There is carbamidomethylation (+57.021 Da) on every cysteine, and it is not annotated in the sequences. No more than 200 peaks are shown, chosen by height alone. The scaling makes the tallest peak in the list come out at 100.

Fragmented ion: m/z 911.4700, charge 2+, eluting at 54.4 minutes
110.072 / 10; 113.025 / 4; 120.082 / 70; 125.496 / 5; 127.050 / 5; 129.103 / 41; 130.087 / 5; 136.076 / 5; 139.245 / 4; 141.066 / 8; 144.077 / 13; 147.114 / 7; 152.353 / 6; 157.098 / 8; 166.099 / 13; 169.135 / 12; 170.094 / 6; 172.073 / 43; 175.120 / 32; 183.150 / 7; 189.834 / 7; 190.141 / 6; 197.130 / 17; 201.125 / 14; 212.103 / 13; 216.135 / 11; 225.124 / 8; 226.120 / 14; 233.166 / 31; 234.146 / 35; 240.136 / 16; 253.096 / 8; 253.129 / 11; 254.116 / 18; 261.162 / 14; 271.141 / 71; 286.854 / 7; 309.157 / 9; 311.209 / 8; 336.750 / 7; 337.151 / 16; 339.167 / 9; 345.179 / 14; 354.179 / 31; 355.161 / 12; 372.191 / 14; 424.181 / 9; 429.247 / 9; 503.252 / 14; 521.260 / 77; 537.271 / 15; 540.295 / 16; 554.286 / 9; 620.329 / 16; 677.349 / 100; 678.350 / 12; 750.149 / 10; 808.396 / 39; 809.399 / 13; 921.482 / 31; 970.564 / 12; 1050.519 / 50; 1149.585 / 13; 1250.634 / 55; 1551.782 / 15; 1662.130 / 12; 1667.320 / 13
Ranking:
- NGVTSLTVELMGVGTESK 99%
Mass error: +3.5 ppm
Bonds covered: 13 of 17
Measured neutral mass: 1820.925 Da
Residues the ladder does not order: N1-G2, S5-L6, G14-E16
Peak identities: 129.103 (y1-H2O), 130.087 (y1-NH3), 144.077 (a2), 147.114 (y1), 157.098 (GV internal), 172.073 (b2), 201.125 (VT internal), 216.135 (y2-H2O), 234.146 (y2), 253.129 (b3-H2O), 254.116 (b3-NH3), 271.141 (b3), 345.179 (y3-H2O), 354.179 (b4-H2O), 355.161 (b4-NH3), 372.191 (b4), 503.252 (y5-H2O), 521.260 (y5), 620.329 (y6), 677.349 (y7), 678.350 (y7 13C), 808.396 (y8), 809.399 (y8 13C), 921.482 (y9), 1050.519 (y10), 1149.585 (y11), 1250.634 (y12)

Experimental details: organism=Homo sapiens. Fragmentation method: HCD.